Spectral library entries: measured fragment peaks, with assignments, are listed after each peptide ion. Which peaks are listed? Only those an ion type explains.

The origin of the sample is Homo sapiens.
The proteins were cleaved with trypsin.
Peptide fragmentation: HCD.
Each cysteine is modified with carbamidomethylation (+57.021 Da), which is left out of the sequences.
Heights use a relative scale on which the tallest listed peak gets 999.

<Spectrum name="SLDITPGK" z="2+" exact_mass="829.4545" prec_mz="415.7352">
<mz>129.103 147.113 173.129 186.124 201.124 204.135 229.119 283.178 301.188 316.151 330.167 384.224 402.235 497.309 515.321 612.336 630.347</mz>
<intensity>50 38 999 12 237 53 41 41 618 84 26 23 148 23 89 28 600</intensity>
<annotation>"y1-H2O" "y1" "a2" "y2-H2O" "b2" "y2" "LD internal" "y3-H2O" "y3" "b3" "DIT internal" "y4-H2O" "y4" "y5-H2O" "y5" "y6-H2O" "y6"</annotation>
</Spectrum>
Reliability: 99%

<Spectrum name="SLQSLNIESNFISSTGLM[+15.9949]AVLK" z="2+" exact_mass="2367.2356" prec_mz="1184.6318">
<mz>129.103 130.087 147.113 173.129 201.125 260.199 311.174 329.183 359.268 398.207 416.217 430.305 511.292 529.301 577.340 625.338 626.315 643.346 738.425 739.408 747.450 756.429 848.496 885.477 935.528 1022.560 1135.640 1216.581 1282.714 1346.700 1396.761 1483.778</mz>
<intensity>61 45 119 251 63 308 83 123 207 121 75 312 249 93 246 86 103 188 90 302 407 430 249 113 434 999 558 76 298 88 203 291</intensity>
<annotation>"y1-H2O" "y1-NH3" "y1" "a2" "b2" "y2" "b3-H2O" "b3" "y3" "b4-H2O" "b4" "y4" "b5-H2O" "b5" "y5" "b6-H2O" "b6-NH3" "b6" "b7-H2O" "b7-NH3" "y7" "b7" "y8" "b8" "y9" "y10" "y11" "b11-NH3" "y12" "b12" "y13" "y14"</annotation>
</Spectrum>
Reliability: 99%